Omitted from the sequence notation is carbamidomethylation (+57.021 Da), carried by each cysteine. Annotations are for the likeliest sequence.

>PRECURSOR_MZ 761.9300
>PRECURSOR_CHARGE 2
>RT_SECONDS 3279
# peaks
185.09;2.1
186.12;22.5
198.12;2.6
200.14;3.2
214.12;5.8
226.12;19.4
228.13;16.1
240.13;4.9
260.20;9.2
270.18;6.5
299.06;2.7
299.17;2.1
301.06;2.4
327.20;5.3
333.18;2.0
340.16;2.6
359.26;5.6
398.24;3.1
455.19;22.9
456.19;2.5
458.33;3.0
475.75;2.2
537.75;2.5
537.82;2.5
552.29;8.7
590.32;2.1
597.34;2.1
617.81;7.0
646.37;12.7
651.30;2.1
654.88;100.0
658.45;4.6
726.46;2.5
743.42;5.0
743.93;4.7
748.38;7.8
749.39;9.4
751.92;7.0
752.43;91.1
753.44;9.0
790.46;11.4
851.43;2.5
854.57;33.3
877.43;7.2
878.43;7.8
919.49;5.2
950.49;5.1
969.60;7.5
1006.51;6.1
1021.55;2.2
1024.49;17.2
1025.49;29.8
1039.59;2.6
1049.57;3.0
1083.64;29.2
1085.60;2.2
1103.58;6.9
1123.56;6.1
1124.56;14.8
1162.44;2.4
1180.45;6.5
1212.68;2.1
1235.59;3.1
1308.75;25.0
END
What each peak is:
260.20 → y2 +LK
359.26 → y3 +V
458.33 → y4 +V
658.45 → y6 +TV
854.57 → y8 +PV
969.60 → y9 +D
1083.64 → y10 +N
1308.75 → y12 +PQ
654.88 → y12(2+)
214.12 → b2 +NV
597.34 → y11-18(2+)
646.37 → y12-17(2+)
186.12 → a2
752.43 → precursor-18(2+)
198.12 → internal PQ-28
226.12 → internal PQ
340.16 → internal PQN
455.19 → internal PQND
Candidate: NVPQNDPVTVVVLK isolated at M+1 [likely, 65%] / N[Deamidated]VPQNDPVTVVVLK [long shot, 20%]
Taxon: Homo sapiens
Precursor neutral mass: 1521.845 Da (M+1 peak)

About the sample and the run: The sample was taken from Homo sapiens. Experimental condition: material: exosomes (extracellular vesicles) from AML blasts; clinical group: acute myeloid leukemia; method: LC-MS/MS, Q Exactive. Digestion enzyme: trypsin. Acquired with HCD fragmentation.